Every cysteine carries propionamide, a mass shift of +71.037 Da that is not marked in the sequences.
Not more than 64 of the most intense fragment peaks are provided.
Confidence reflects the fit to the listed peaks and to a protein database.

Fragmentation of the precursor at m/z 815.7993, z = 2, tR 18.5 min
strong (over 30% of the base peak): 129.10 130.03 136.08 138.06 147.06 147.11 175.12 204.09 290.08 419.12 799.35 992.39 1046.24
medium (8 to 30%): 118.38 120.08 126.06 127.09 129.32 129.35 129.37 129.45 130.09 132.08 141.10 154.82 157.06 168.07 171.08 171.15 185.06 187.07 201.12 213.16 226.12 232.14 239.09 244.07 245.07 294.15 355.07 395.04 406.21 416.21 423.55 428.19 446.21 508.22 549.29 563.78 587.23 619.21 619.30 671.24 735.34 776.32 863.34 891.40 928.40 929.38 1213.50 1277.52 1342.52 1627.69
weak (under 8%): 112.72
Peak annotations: 147.11 [y1 +K]; 294.15 [y2 +M[+15.9949]]; 776.32 [y6]; 863.34 [y7 +S]; 992.39 [y8 +E]; 290.08 [b2 +CD]; 419.12 [b3 +E]; 129.10 [y1-H2O]; 130.09 [y1-NH3]; 508.22 [y4-CH4SO]; 799.35 [y7-CH4SO]; 1277.52 [y11-CH4SO]; 147.06 [a1]; 120.08 [F immonium]; 136.08 [Y immonium]
Peptide: CDEGYESGFM[+15.9949]MM[+15.9949]K, 60% or CDEGYESGFMM[+15.9949]M[+15.9949]K, 30% or CDEGYESGFM[+15.9949]M[+15.9949]MK, 5%
Localization is not certain.
Protein match: Fibrillin-1 (FBN1, P35555)
Location: 1097-1109
Taxon: Homo sapiens
Measured neutral mass: 1629.584 Da

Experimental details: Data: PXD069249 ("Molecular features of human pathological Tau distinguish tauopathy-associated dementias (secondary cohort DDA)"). Sample organism: Homo sapiens. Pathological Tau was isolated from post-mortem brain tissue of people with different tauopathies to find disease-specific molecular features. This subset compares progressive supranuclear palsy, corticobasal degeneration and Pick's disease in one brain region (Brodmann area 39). Brain homogenised, sarkosyl-insoluble fraction isolated, FASP digestion with trypsin, C18 desalting; nanoLC (120 min gradient, C18) on Q Exactive, label-free DDA with HCD. Sample conditions: material: brain tissue, Brodmann area 39; extract: sarkosyl-insoluble fraction; clinical group: progressive supranuclear palsy. Protease: trypsin. Instrument = Q Exactive HF; fragmentation = HCD.